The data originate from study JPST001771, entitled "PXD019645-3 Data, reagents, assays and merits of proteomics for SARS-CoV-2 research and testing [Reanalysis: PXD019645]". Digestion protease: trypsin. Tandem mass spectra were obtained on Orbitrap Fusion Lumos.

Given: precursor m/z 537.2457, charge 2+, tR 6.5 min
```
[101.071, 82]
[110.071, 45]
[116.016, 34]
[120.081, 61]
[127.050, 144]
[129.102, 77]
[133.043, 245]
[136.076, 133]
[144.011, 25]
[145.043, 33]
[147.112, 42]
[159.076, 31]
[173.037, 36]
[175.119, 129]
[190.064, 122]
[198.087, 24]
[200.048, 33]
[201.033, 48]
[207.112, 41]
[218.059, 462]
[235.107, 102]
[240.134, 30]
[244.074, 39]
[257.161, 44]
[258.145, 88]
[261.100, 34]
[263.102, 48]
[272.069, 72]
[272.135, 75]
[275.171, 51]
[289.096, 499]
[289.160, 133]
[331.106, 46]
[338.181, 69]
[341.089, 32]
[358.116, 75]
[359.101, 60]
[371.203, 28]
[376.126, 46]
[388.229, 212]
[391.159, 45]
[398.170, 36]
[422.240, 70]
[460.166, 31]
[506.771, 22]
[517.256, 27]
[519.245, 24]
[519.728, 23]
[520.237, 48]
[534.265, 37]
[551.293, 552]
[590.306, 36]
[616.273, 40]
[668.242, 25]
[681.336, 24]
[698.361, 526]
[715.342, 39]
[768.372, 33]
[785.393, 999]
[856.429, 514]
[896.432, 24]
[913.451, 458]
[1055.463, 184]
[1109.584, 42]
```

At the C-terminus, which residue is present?
Arginine, symbol R.

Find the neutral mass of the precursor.
Using (m/z − 1.00728) × 2, the mass is 1072.477 Da.

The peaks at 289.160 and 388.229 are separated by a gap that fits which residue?
The gap equals 99.069 and corresponds to valine (V), which has a residue mass of 99.068.

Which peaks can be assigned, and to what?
{"175.119": "y1+", "289.160": "y2+", "388.229": "y3+", "551.293": "y4+", "698.361": "y5+", "785.393": "y6+", "856.429": "y7+", "913.451": "y8+", "218.059": "b2+", "289.096": "b3+", "376.126": "b4+", "272.135": "y2-NH3+", "371.203": "y3-NH3+", "534.265": "y4-NH3+", "681.336": "y5-NH3+", "768.372": "y6-NH3+", "896.432": "y8-NH3+", "200.048": "b2-H2O+", "358.116": "b4-H2O+", "668.242": "b6-H2O+", "133.043": "a1+", "190.064": "a2+", "261.100": "a3+", "159.076": "internal-AS", "207.112": "internal-SF-CO", "235.107": "internal-SF", "398.170": "internal-SFY", "120.081": "Imm-F", "136.076": "Imm-Y"}

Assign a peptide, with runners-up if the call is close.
{"C[Carbamidomethyl]GASFYVNR": "99%"}